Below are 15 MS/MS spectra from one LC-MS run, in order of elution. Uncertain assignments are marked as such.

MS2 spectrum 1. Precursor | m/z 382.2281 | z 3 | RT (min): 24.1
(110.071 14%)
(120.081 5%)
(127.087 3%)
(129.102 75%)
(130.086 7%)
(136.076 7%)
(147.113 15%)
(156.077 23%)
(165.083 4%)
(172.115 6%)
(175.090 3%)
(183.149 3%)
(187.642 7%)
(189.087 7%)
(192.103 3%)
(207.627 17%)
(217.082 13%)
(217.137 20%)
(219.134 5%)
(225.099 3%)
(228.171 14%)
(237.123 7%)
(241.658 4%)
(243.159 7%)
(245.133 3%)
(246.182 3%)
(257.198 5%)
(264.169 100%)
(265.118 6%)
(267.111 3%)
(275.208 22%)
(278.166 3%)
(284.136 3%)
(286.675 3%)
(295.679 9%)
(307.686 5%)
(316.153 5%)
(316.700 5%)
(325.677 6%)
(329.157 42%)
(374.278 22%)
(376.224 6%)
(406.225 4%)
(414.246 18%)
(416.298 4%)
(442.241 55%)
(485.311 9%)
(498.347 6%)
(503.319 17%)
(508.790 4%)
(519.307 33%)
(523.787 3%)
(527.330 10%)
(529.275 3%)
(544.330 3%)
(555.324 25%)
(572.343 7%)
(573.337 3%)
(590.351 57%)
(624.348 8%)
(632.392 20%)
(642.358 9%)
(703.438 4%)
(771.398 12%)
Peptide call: GDRLLSEVKK
Confidence: firm
Calculated monoisotopic mass: 1143.6612 Da
Mass error: +1.1 ppm
Intensity explained: 63%
Cleavages seen: 8 of 9
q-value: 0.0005
Fragment annotation:
y1 +K 147.113
y2 +K 275.208
y3 +V 374.278
y3^2 187.642
y4 +E 503.319
y5 +S 590.351
y5^2 295.679
y6 +L 703.438
y9^2 +DRL 544.330
b3 +GDR 329.157
b3^2 165.083
b4 +L 442.241
b5 +L 555.324
b5^2 278.166
b6 +S 642.358
b7 +E 771.398
y1-H2O 129.102
y1-NH3 130.086
y2-H2O 257.198
y4-H2O 485.311
y4-H2O^2 243.159
y5-H2O 572.343
y5-H2O^2 286.675
b3-H2O^2 156.077
b6-H2O 624.348
a4 414.246
a5 527.330
precursor-H2O^3 376.224
internal SE-CO 189.087
internal SE 217.082
internal VK 228.171
internal SEV 316.153

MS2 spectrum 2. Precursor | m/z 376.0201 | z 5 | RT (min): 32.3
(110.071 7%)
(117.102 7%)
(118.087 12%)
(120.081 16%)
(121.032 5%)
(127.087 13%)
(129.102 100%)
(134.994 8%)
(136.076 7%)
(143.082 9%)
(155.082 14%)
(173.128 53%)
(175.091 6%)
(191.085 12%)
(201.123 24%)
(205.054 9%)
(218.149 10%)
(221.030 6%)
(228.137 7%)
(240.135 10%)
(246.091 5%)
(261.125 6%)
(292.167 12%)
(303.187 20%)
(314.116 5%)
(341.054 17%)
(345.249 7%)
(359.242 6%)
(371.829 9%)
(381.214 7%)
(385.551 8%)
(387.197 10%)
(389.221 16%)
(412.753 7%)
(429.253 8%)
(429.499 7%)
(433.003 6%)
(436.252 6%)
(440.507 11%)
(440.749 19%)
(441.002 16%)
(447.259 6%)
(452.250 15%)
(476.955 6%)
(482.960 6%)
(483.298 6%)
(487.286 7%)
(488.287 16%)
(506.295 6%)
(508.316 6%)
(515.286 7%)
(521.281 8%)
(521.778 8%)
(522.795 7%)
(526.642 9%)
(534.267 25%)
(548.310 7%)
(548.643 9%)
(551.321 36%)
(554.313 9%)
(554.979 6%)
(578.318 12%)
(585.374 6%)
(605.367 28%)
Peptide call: VQAMEKASGKKIPYKVV
Confidence: good
Calculated monoisotopic mass: 1875.0652 Da
Mass error: -0.6 ppm
Intensity explained: 20%
Cleavages seen: 7 of 16
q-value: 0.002
Species: Homo sapiens
Fragment annotation:
y1 +V 118.087
y3 +KV 345.249
y3^2 173.128
y4 +Y 508.316
y5 +P 605.367
y5^2 303.187
y13^3 482.960
y14^3 +M 526.642
b2 +VQ 228.137
Y immonium 136.076
y13^3 isotope 483.298

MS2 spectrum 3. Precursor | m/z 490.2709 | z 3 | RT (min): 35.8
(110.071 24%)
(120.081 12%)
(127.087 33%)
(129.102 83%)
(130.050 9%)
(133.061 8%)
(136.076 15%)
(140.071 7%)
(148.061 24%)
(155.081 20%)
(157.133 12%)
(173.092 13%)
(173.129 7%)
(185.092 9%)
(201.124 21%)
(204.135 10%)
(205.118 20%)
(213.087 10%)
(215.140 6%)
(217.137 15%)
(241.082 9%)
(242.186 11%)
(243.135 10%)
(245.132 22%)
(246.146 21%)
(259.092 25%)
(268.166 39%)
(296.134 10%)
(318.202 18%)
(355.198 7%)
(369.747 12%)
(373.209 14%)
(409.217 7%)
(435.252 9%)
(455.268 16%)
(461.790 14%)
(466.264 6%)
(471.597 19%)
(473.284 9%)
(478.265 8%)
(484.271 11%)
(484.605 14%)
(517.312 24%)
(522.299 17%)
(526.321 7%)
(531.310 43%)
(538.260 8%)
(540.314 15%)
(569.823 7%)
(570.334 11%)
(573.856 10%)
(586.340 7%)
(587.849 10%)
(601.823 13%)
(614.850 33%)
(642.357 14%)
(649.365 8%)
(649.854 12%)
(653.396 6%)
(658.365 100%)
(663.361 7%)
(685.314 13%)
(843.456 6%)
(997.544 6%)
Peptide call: ETLKKALTGHLEE
Confidence: good
Calculated monoisotopic mass: 1467.7933 Da
Mass error: -1.7 ppm
Intensity explained: 22%
Cleavages seen: 4 of 12
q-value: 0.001
Species: Homo sapiens
Fragment annotation:
y1 +E 148.061
y6 685.314
y9 +KAL 997.544
b10^2 540.314
y1-H2O 130.050
y2-H2O 259.092
b2-H2O 213.087
b6-H2O 653.396
b10-H2O^2 531.310
b11-H2O^2 587.849
precursor-H2O^3 484.271
precursor-NH3^3 484.605
internal TGH 296.134
internal LTGH 409.217
H immonium 110.071

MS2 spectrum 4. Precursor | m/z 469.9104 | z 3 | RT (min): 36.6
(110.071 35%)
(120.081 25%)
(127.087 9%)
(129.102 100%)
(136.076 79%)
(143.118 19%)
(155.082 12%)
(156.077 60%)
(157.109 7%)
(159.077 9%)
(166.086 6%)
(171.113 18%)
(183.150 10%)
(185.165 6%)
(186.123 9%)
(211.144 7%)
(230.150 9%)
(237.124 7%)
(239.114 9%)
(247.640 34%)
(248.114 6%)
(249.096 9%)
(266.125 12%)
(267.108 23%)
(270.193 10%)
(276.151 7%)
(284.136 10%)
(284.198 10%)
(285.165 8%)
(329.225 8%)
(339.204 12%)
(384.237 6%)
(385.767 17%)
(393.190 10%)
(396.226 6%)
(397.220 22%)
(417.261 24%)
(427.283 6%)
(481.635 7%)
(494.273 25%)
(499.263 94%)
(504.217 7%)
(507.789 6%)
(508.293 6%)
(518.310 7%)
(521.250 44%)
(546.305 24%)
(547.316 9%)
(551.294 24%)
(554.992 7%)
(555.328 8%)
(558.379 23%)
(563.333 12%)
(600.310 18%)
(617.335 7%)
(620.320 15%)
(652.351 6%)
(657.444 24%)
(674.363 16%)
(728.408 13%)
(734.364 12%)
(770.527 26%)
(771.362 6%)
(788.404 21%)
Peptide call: RLFEQNVQRSM
Confidence: firm
Calculated monoisotopic mass: 1406.7089 Da
Mass error: +0.4 ppm
Intensity explained: 27%
Cleavages seen: 7 of 10
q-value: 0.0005
Species: Homo sapiens
Fragment annotation:
y3 +RSM 393.190
y4 +Q 521.250
y5 +V 620.320
y6 +N 734.364
b2 +RL 270.193
b3 +F 417.261
b4 +E 546.305
b5 +Q 674.363
b6 +N 788.404
b2-NH3^2 127.087
b8-H2O^2 499.263
a4 518.310
F immonium 120.081
Probable co-eluting peptide: RQVDTKTGKLKIGTYTGPLQH (5+), giving y1 156.077, y2 284.136, b2 285.165, b3 384.237, y3 397.220, y4 494.273, y5 551.294, b5 600.310, b6 728.408

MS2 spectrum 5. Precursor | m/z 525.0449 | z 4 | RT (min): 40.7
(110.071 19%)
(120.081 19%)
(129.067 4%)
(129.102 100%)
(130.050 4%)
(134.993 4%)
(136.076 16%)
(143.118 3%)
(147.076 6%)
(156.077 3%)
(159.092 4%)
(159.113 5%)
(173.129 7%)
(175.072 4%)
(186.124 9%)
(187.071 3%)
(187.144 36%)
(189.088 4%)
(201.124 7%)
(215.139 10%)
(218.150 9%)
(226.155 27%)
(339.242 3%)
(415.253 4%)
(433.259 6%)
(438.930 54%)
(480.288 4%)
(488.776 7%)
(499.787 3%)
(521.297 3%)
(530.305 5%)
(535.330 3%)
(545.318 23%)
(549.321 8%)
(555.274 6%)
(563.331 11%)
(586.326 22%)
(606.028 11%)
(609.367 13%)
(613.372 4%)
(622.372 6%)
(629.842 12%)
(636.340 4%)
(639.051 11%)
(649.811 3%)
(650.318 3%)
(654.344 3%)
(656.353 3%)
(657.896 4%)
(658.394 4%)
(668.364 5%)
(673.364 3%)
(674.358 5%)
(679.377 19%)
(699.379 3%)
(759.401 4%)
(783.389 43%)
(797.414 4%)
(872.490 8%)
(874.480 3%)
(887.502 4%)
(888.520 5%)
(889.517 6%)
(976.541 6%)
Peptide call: (+42.01)-SEPKAIDPKLSTTDRVVKA
Confidence: firm
Calculated monoisotopic mass: 2096.1477 Da
Mass error: +1.3 ppm
Intensity explained: 31%
Cleavages seen: 10 of 18
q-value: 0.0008
Species: Homo sapiens
Fragment annotation:
y2 +KA 218.150
y3^2 +V 159.113
y8 889.517
y9 +S 976.541
y9^2 488.776
y10^2 +L 545.318
y11^2 +K 609.367
y12^2 +P 657.896
y12^3 438.930
b1 +(+42.01)-S 130.050
b5 555.274
b6 +I 668.364
b7 +D 783.389
y2-NH3 201.124
y8-NH3 872.490
internal PKL 339.242
y12^2 isotope 658.394

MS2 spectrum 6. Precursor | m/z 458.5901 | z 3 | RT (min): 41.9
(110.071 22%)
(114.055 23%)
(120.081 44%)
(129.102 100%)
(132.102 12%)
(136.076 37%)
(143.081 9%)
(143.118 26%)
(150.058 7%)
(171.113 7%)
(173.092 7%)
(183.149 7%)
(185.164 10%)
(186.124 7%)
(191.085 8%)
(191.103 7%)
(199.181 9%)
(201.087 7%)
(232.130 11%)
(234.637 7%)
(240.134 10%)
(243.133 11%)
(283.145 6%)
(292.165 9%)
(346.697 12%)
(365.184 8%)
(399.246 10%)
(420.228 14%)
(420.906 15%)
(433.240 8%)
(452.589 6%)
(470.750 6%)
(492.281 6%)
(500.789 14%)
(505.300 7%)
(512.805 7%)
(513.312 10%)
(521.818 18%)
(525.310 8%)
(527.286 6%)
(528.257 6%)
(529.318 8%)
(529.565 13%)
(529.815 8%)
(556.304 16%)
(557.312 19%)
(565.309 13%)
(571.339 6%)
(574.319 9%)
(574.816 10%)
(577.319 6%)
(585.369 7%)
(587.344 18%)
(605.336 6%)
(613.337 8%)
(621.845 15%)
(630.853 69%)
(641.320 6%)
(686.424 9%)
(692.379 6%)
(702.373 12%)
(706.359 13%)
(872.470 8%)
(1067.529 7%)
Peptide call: (+42.01)-ASMQKRLQKEL
Confidence: firm
Calculated monoisotopic mass: 1372.7497 Da
Mass error: -0.9 ppm
Intensity explained: 29%
Cleavages seen: 5 of 10
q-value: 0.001
Species: Homo sapiens
Fragment annotation:
y1 +L 132.102
y8^2 521.818
y9^2 +M 587.344
y10^2 +S 630.853
y10^3 420.906
b1 +(+42.01)-A 114.055
b2 +S 201.087
b9^2 557.312
b10^2 +E 621.845
y2-H2O 243.133
y8-NH3^2 513.312
b7-H2O^2 420.228
a2 173.092
precursor-H2O^3 452.589

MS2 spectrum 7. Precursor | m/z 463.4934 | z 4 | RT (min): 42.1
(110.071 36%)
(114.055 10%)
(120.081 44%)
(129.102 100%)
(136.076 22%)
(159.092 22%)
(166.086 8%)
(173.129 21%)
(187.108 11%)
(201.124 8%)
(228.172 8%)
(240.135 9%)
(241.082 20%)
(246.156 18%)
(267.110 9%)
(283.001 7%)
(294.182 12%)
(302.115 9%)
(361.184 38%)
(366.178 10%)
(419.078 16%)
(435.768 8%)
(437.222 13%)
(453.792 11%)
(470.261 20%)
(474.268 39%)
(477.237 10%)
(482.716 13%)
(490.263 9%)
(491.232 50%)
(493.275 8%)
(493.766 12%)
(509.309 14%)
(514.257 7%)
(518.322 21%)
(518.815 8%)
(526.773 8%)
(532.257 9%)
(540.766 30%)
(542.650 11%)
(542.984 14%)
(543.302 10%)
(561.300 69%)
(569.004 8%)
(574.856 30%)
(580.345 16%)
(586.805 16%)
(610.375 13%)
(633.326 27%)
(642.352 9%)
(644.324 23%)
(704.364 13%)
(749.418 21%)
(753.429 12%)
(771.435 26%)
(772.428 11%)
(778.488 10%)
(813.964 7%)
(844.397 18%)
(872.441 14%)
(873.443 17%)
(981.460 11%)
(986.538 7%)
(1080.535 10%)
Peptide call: KNMQNVEHVPLSLDRA
Confidence: good
Calculated monoisotopic mass: 1849.9469 Da
Mass error: -1.3 ppm
Intensity explained: 34%
Cleavages seen: 7 of 15
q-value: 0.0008
Species: Homo sapiens
Fragment annotation:
y2 +RA 246.156
y3 +D 361.184
y4 +L 474.268
y5 +S 561.300
y7 +PL 771.435
b7 844.397
b8 +H 981.460
b8^2 491.232
b9 +V 1080.535
b9^2 540.766
y7-H2O 753.429
b8-NH3^2 482.716
b9-NH3^2 532.257
internal VEH 366.178
H immonium 110.071

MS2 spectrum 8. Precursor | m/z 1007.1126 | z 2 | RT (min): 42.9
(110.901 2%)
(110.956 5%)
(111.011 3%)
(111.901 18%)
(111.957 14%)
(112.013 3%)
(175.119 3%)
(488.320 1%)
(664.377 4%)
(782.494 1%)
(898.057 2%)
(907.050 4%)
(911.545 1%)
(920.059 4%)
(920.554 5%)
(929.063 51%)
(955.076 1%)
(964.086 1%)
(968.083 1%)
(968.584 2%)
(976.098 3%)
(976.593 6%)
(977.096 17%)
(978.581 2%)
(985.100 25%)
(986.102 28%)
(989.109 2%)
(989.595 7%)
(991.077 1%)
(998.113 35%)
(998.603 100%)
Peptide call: GKVKVGVNGFGRIGRLVTR
Confidence: tentative
Fragment annotation:
y1 +R 175.119
y4 +LVT 488.320
b8 782.494
b18^2 920.059
y12-H2O^2 664.377
b10-H2O 968.584
b18-NH3^2 911.545
precursor-H2O^2 998.113
precursor-NH3^2 998.603
b18^2 isotope 920.554

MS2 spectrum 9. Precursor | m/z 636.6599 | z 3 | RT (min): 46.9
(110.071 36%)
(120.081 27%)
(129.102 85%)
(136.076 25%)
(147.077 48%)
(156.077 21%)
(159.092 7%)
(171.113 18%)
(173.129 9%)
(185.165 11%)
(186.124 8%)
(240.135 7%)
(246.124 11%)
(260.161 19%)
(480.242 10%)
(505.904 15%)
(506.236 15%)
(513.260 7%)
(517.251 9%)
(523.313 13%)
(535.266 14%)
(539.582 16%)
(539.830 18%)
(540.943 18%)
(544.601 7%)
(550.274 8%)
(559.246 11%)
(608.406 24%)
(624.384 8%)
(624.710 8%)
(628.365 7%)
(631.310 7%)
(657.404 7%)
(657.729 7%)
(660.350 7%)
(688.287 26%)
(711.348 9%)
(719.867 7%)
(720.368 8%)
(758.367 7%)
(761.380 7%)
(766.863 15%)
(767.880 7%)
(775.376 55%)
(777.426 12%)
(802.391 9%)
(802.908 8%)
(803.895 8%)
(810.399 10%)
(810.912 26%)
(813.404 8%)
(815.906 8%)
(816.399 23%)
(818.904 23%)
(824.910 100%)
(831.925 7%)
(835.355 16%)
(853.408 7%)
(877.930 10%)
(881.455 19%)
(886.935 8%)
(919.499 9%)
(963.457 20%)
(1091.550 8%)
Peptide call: SDRAEEFKKLNCQVIGA
Confidence: firm
Calculated monoisotopic mass: 1906.9571 Da
Mass error: +0.4 ppm
Intensity explained: 39%
Cleavages seen: 9 of 16
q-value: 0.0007
Species: Homo sapiens
Fragment annotation:
y2 +GA 147.077
y3 +I 260.161
b5 559.246
b6 +E 688.287
b7 +F 835.355
b8 +K 963.457
b9 +K 1091.550
b12^2 +LNC 711.348
b13^2 +Q 775.376
b14^2 +V 824.910
b15^2 +I 881.455
b13-NH3^2 766.863
b14-H2O^2 815.906
b14-NH3^2 816.399
F immonium 120.081

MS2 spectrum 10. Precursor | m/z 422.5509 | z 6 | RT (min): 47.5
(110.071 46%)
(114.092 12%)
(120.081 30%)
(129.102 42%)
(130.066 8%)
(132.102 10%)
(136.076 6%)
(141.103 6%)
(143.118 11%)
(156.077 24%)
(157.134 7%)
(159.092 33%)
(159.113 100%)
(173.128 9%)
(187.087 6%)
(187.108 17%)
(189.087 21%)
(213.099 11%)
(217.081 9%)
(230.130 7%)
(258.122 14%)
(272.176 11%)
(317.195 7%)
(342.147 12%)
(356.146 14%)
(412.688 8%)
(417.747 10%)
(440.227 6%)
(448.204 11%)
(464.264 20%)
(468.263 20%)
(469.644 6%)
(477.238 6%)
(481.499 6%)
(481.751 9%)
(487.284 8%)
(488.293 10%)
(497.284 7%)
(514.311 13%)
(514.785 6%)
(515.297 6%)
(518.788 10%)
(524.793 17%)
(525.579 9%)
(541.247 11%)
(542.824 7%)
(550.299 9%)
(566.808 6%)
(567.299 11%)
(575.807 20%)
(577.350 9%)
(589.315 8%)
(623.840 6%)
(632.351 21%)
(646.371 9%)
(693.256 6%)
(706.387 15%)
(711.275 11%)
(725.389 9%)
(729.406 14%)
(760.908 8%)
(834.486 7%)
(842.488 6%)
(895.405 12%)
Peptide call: SVDSHFSHLAWINTPRKNGGLGH
Confidence: good
Calculated monoisotopic mass: 2529.2625 Da
Mass error: -0.3 ppm
Intensity explained: 46%
Cleavages seen: 10 of 22
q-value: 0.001
Species: Homo sapiens
Fragment annotation:
y1 +H 156.077
y2 +G 213.099
y5 +GGL 440.227
y9^2 468.263
y10^2 +T 518.788
y11^2 +N 575.807
y12^2 +I 632.351
y13^2 +W 725.389
y14^2 +A 760.908
b2 +SV 187.108
y11-H2O^2 566.808
y11-NH3^2 567.299
y12-NH3^2 623.840
a2 159.113
internal AW-CO 230.130
internal AW 258.122
H immonium 110.071
F immonium 120.081
W immonium 159.092

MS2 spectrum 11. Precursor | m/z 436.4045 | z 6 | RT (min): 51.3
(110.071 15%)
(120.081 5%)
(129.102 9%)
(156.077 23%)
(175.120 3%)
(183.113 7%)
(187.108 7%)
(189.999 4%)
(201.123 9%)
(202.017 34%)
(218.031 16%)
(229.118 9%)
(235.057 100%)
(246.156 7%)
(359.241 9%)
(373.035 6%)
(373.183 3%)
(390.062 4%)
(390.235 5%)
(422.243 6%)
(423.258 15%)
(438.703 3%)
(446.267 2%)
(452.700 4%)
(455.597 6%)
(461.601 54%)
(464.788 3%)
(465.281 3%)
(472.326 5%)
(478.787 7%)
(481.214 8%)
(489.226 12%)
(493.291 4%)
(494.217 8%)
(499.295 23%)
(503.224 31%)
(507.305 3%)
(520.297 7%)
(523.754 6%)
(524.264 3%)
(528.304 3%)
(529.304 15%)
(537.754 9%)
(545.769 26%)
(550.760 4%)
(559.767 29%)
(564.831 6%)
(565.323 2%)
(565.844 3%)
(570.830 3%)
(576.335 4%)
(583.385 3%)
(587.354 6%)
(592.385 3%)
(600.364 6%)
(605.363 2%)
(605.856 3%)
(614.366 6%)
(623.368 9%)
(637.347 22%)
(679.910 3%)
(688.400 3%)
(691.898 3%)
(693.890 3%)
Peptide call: SREMDRETLIDVARTSLRTKVH
Confidence: good
Calculated monoisotopic mass: 2612.3817 Da
Mass error: +0.6 ppm
Intensity explained: 35%
Cleavages seen: 8 of 21
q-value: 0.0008
Species: Homo sapiens
Fragment annotation:
y1 +H 156.077
y10^3 390.235
y11^3 +V 423.258
y12^2 +D 691.898
y12^3 461.601
y13^3 +I 499.295
b3 +SRE 373.183
b7^2 452.700
b8^2 +T 503.224
b9^2 +L 559.767
y5-NH3 623.368
y10-NH3^2 576.335
b8-H2O^2 494.217
b9-H2O^2 550.760
H immonium 110.071
Probable co-eluting peptide: RSGSSRVLITTDLLAR (4+), giving y1 175.120, y2 246.156, y3 359.241, y4 472.326, y5 587.354, y6 688.400

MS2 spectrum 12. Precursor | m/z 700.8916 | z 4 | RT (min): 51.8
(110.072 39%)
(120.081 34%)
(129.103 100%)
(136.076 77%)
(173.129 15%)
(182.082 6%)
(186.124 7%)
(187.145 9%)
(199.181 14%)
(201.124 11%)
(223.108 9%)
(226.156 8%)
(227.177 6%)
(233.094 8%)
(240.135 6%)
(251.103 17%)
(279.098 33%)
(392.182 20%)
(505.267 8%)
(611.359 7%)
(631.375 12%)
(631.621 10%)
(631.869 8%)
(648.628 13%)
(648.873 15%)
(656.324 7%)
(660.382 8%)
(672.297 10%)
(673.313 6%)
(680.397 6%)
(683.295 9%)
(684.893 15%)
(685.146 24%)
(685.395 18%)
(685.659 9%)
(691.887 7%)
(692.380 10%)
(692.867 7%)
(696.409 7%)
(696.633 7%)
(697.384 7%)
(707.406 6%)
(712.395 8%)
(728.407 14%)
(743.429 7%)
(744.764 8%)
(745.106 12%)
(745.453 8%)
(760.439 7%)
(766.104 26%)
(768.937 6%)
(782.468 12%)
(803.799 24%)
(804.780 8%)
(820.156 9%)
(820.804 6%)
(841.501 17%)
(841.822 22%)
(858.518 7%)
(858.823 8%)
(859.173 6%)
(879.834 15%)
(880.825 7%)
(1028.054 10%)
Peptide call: YDIILKNFEKLKKPRGETKGM(+15.99)IY
Confidence: good
Calculated monoisotopic mass: 2799.5357 Da
Mass error: +0.6 ppm
Intensity explained: 46%
Cleavages seen: 9 of 22
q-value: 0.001
Species: Homo sapiens
Fragment annotation:
y1 +Y 182.082
y12^2 712.395
y13^2 +L 768.937
y17^2 1028.054
y18^3 +K 728.407
y19^3 +L 766.104
y20^3 +I 803.799
y21^3 +I 841.501
y21^4 631.375
y22^3 +D 879.834
b2 +YD 279.098
b3 +I 392.182
b4 +I 505.267
b11-H2O^2 680.397
a2 251.103
precursor-CH4SO^4 684.893
precursor-NH3^4 696.633
F immonium 120.081
Y immonium 136.076
y21^4 isotope 631.621
y21^4 2nd isotope 631.869
precursor-CH4SO^4 isotope 685.146
precursor-CH4SO^4 2nd isotope 685.395

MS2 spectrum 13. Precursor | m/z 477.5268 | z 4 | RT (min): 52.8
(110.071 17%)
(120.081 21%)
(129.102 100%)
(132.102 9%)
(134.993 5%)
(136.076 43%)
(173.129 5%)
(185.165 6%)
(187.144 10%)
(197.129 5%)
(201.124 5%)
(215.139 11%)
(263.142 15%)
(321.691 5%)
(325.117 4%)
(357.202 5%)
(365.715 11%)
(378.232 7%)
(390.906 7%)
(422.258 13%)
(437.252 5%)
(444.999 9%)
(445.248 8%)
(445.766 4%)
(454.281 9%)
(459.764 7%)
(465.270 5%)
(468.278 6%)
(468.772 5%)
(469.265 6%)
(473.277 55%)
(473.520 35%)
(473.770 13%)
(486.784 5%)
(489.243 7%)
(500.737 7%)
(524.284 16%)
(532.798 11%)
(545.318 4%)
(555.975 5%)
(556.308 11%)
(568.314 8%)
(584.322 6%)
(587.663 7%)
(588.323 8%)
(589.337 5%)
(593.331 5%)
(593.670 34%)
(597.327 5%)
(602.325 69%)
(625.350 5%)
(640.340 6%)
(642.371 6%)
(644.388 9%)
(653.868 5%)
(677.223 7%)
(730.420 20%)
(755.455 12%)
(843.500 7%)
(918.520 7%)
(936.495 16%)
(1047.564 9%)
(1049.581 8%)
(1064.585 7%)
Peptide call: KFRLNLYELKEGRQI
Confidence: firm
Calculated monoisotopic mass: 1906.0789 Da
Mass error: -0.4 ppm
Intensity explained: 51%
Cleavages seen: 8 of 14
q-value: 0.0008
Species: Homo sapiens
Fragment annotation:
y1 +I 132.102
y4 +GRQ 473.277
y5 +E 602.325
y6 +K 730.420
y6^2 365.715
y7 +L 843.500
y7^2 422.258
y8^2 +E 486.784
y9^2 +Y 568.314
y14^3 593.670
b7^2 468.278
b8 +E 1064.585
b8^2 532.798
b9^2 +L 589.337
y5-H2O 584.322
y6-NH3^2 357.202
b5-NH3 642.371
b5-NH3^2 321.691
b6-NH3 755.455
b6-NH3^2 378.232
b7-NH3 918.520
b7-NH3^2 459.764
b8-NH3 1047.564
b8-NH3^2 524.284
b10-H2O^2 644.388
F immonium 120.081
Y immonium 136.076

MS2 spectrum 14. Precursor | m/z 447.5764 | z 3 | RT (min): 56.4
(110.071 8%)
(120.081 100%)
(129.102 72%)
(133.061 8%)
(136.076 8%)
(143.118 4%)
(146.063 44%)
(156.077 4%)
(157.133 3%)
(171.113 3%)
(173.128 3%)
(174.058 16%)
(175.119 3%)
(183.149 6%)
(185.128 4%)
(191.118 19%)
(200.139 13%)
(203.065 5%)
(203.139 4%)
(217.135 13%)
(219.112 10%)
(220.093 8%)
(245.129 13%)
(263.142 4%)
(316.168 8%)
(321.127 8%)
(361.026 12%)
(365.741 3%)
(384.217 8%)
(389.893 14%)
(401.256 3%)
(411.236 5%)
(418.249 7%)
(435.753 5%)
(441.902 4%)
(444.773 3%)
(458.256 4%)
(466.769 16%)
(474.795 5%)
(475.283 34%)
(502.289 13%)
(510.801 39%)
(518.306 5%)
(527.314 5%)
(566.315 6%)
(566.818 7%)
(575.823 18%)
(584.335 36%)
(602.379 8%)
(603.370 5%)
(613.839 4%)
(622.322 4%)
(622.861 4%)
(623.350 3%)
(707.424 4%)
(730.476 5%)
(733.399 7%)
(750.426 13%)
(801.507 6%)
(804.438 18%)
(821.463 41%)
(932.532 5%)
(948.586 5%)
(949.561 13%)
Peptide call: (+42.01)-MFAKAFRVKSN
Confidence: firm
Calculated monoisotopic mass: 1339.7071 Da
Mass error: +0.2 ppm
Intensity explained: 64%
Cleavages seen: 7 of 10
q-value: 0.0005
Species: Homo sapiens
Fragment annotation:
y1 +N 133.061
y2 +S 220.093
y6 750.426
y7 +A 821.463
y7^2 411.236
y8 +K 949.561
y8^2 475.283
y9^2 +A 510.801
y10^2 +F 584.335
y10^3 389.893
b1 +(+42.01)-M 174.058
b2 +F 321.127
y2-NH3 203.065
y6-NH3 733.399
y7-NH3 804.438
y8-NH3 932.532
y8-NH3^2 466.769
y9-NH3^2 502.289
y10-NH3^2 575.823
a1 146.063
precursor-NH3^3 441.902
internal FA-CO 191.118
internal AK 200.139
internal FA 219.112
F immonium 120.081

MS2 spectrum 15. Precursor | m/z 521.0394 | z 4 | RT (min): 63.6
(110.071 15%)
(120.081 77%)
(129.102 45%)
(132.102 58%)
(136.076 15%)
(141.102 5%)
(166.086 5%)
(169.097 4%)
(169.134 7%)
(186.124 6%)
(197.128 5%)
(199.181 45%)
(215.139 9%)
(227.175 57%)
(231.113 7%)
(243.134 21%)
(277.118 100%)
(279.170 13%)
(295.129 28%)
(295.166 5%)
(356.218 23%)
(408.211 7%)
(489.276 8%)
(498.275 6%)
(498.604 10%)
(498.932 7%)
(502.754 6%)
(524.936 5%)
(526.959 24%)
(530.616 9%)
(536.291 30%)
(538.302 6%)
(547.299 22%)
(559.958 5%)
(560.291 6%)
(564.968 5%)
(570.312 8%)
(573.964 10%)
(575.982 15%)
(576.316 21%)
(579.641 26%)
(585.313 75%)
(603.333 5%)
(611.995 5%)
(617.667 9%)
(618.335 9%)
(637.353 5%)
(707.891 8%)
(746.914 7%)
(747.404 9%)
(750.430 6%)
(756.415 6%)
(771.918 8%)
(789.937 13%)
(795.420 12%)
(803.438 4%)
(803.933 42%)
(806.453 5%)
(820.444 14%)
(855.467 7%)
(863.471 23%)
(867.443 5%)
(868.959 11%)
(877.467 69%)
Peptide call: NPQTARQAHLYRGIFPVL
Confidence: good
Calculated monoisotopic mass: 2080.1330 Da
Mass error: -2.2 ppm
Intensity explained: 38%
Cleavages seen: 6 of 17
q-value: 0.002
Species: Homo sapiens
Fragment annotation:
y1 +L 132.102
b8 867.443
b9^2 +H 502.754
b14^2 803.933
b14^3 536.291
b15^2 +F 877.467
b15^3 585.313
b16^3 +P 617.667
b14-NH3^2 795.420
b15-NH3^2 868.959
internal HLYR 570.312
H immonium 110.071
F immonium 120.081
Y immonium 136.076

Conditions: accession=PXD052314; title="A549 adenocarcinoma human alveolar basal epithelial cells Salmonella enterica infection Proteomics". The study's record names Escherichia coli and Homo sapiens. A549 cells infected with Salmonella enterica; MAPP proteasome-peptide isolation, proteasome pull-down and whole-cell extract; trypsin digestion for shotgun; label-free LC-MS/MS on Orbitrap Exploris 480. Recorded for this sample: strain: A549; material: cells. Keep in mind that nobody digested this sample with a protease before measuring it. Spectra from Orbitrap Exploris 480, fragmentation method HCD.